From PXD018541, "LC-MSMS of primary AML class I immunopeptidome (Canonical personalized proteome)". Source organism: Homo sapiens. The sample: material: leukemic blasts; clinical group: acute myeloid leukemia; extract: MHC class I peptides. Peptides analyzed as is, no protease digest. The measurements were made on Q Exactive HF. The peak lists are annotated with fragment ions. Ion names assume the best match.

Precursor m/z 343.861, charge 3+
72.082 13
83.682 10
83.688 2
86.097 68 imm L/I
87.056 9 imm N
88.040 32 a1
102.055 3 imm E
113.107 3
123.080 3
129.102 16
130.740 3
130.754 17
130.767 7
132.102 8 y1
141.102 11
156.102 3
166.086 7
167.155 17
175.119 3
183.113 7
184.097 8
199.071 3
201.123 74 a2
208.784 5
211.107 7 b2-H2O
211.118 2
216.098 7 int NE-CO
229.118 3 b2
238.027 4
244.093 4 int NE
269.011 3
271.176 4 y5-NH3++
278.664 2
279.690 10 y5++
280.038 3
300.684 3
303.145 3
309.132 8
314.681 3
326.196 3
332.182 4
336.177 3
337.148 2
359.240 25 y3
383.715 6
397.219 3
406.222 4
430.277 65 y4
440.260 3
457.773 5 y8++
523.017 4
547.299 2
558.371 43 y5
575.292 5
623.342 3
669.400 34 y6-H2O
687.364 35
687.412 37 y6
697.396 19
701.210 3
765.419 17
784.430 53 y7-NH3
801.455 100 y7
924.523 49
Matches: {"DLNEKARAL": "secure"}
Elemental formula: C43H76N14O15
Theoretical neutral mass: 1028.5615 Da
Protein: Programmed cell death protein 10 (PDCD10, Q9BUL8)
Position in protein: 102-110
Organism: Homo sapiens
Neutral mass: 1028.561 Da